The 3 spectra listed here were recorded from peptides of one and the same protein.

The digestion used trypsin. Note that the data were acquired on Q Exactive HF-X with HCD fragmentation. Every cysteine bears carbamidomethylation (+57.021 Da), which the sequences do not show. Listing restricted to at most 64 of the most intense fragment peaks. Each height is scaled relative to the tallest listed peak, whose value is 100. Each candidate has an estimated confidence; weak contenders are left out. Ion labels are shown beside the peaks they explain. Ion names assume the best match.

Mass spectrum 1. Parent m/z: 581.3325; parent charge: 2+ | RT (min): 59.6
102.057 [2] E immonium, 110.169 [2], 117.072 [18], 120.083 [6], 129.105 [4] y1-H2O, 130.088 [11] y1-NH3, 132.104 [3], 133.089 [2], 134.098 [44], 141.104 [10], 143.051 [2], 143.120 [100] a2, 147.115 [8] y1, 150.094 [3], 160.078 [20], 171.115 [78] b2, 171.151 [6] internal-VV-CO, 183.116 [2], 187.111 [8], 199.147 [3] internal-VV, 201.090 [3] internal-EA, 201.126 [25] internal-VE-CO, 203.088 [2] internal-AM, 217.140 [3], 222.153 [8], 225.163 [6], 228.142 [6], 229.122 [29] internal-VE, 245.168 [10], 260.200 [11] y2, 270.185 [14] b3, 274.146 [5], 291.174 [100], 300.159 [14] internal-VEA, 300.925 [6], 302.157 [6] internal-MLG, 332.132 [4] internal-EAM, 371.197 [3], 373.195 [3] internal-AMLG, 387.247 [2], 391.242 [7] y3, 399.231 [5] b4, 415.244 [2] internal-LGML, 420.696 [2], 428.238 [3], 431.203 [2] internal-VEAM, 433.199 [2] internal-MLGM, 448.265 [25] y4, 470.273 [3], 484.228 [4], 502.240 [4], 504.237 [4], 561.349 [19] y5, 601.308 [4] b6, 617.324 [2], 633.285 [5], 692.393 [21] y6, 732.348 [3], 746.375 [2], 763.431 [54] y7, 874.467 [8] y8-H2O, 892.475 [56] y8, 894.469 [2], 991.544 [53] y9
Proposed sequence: AVVEAMLGMLK, probability 0.99

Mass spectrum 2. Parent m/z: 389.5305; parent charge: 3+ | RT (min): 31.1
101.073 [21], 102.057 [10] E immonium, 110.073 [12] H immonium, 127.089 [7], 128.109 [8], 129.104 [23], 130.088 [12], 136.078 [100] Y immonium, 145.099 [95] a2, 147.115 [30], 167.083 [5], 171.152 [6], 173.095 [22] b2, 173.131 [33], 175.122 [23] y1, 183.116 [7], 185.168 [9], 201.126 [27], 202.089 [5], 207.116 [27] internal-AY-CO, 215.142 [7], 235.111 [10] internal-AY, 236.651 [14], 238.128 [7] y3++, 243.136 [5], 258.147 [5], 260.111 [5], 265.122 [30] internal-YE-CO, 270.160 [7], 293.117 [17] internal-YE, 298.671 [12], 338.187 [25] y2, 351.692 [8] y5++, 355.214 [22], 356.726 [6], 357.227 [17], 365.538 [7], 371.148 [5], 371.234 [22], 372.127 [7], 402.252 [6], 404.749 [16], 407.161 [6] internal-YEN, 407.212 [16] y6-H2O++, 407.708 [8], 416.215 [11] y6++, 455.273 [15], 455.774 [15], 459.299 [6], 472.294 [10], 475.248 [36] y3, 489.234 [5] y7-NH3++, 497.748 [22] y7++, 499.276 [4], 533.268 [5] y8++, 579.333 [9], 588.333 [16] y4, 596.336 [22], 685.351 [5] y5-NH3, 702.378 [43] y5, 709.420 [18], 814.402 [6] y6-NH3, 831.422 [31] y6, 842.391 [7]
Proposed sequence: TAYENLHYR, probability 0.99

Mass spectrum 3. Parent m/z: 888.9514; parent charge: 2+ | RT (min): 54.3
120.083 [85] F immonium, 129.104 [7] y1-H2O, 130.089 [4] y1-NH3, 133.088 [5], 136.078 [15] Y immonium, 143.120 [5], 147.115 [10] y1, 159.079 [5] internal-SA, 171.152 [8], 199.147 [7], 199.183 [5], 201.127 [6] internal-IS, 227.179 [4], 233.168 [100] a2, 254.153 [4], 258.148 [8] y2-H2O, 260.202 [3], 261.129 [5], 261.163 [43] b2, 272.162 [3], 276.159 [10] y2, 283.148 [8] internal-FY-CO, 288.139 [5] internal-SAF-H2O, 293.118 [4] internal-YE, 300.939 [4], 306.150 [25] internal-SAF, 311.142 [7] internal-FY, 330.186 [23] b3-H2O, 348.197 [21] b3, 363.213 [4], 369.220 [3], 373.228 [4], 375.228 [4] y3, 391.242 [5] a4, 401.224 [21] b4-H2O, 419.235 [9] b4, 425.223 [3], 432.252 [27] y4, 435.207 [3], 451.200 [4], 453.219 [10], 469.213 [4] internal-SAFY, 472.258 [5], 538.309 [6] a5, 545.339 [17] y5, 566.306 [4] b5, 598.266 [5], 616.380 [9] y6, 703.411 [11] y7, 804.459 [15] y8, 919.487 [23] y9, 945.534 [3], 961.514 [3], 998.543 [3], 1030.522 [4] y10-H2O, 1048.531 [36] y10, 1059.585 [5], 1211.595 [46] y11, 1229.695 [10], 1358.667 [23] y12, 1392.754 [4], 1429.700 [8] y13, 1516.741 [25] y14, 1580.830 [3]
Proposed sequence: FISAFYEDTSALGVEK, probability 0.99

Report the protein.
Cysteine--tRNA ligase (cysS, A0A2R7ZQV7, Carnobacterium divergens).

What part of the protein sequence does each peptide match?
FISAFYEDTSALGVEK (92-107), TAYENLHYR (326-334), AVVEAMLGMLK (395-405).

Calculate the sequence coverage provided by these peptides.
covered=36; length=471 residues; coverage=8%